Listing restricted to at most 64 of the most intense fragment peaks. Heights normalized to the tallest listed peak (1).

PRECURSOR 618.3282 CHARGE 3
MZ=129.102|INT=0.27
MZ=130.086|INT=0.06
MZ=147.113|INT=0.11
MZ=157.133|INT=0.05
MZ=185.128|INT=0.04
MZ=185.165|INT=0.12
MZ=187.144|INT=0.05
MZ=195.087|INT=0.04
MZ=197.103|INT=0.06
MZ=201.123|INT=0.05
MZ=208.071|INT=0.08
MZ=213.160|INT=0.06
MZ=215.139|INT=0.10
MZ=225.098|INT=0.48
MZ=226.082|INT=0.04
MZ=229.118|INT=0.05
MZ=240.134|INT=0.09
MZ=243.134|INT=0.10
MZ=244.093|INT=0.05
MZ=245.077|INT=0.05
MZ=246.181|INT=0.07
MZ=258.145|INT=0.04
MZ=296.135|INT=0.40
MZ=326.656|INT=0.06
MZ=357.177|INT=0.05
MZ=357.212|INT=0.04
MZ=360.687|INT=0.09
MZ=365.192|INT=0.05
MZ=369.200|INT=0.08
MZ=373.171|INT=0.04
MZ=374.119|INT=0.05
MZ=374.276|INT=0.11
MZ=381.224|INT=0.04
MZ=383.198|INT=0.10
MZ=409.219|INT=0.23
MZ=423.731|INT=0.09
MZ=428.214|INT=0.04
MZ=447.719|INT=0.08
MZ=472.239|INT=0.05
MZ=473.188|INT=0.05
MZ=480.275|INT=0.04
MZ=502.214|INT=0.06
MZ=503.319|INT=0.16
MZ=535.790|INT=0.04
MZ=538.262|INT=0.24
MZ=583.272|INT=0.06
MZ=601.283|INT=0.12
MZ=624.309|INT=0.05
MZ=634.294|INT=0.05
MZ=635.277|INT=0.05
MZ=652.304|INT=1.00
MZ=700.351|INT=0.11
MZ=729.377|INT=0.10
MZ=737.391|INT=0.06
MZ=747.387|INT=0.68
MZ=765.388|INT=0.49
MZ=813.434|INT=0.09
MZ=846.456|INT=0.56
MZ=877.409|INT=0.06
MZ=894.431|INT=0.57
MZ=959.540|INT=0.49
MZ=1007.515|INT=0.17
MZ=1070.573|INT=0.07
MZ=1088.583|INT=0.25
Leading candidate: SHAIENIELVEDEKVK
Estimated probability: 0.99
Alternative assignments: n/a
Theoretical neutral mass: 1851.9578 Da; Mass error: +2.7 ppm; Explained intensity: 92%; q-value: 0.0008; Taxon: Acetivibrio thermocellus; Specificity: one end was not made by the enzyme; Order not shown by the fragments: S1-H2, E11-D12
Matched peaks: 129.102 y1-H2O, 130.086 y1-NH3, 147.113 y1, 157.133 AI-CO internal, 185.128 AI internal, 185.165 LV-CO internal, 197.103 a2, 201.123 VE-CO internal, 213.160 LV internal, 215.139 IE-CO internal, 225.098 b2, 226.082 EN-H2O internal, 229.118 VE internal, 240.134 EK-H2O internal, 243.134 IE internal, 244.093 EN internal, 245.077 ED internal, 246.181 y2, 258.145 EK internal, 296.135 b3, 326.656 b6^2, 357.177 IEN internal, 357.212 EKV internal, 365.192 y6-H2O^2, 373.171 DEK internal, 374.119 EDE internal, 374.276 y3, 381.224 a4, 383.198 b7^2, 409.219 b4, 423.731 y7^2, 428.214 AIEN internal, 447.719 b8^2, 472.239 DEKV internal, 473.188 VEDE internal, 480.275 y8^2, 502.214 EDEK internal, 503.319 y4, 535.790 y9-H2O^2, 538.262 b5, 624.309 a6, 634.294 b6-H2O, 635.277 b6-NH3, 652.304 b6, 729.377 y6-H2O, 737.391 a7, 747.387 y6, 765.388 b7, 846.456 y7, 877.409 b8-NH3, 894.431 b8, 959.540 y8, 1007.515 b9, 1070.573 y9-H2O, 1088.583 y9

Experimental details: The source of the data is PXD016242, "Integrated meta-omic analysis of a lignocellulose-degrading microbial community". Recorded for this sample: organism: SEM1b microbial consortium (Ruminiclostridium thermocellum, Coprothermobacter proteolyticus, Methanothermobacter thermautotrophicus and others); material: cells from culture; medium: spruce cellulose medium; time: 38 h. Peptides were produced with trypsin as the protease. Fragmentation was carried out by HCD, with Q Exactive as the instrument.